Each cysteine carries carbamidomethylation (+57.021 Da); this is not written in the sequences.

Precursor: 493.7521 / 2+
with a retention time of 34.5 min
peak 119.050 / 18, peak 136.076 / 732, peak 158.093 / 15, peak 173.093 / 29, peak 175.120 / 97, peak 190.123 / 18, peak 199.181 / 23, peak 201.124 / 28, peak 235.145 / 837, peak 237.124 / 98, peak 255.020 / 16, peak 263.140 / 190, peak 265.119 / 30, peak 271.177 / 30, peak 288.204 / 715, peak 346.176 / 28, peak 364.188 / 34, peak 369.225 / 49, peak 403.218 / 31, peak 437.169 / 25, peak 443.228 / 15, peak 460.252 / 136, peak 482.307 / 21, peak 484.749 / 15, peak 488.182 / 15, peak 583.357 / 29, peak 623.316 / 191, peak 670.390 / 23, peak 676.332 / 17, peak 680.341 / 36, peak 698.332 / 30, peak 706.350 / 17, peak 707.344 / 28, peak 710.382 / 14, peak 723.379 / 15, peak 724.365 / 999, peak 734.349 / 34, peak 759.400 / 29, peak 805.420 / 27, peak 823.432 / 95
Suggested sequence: YVTYGN(+0.98)IR
How sure: almost certain
Mods: deamidation on N6 | Monoisotopic mass: 985.4869 Da | Precursor mass error: +2.8 ppm | Cleavages seen: 6 of 7 | Organism: Homo sapiens | Residues the ladder does not order: G5-N6
Fragment annotation: y1 at 175.120 | y2 at 288.204 | y4 at 460.252 | y5 at 623.316 | y6 at 724.365 | y7 at 823.432 | b2 at 263.140 | b3 at 364.188 | y1-NH3 at 158.093 | y2-NH3 at 271.177 | y4-NH3 at 443.228 | y6-H2O at 706.350 | y6-NH3 at 707.344 | y7-H2O at 805.420 | y7-H2O^2+ at 403.218 | b3-H2O at 346.176 | a2 at 235.145 | parent-H2O^2+ at 484.749 | int VT at 201.124 | int TY-CO at 237.124 | int TY at 265.119 | int TYGN(+0.98) at 437.169 | immonium Y at 136.076

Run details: The sample was taken from Homo sapiens. The protease here was trypsin. Fragmentation mode: HCD.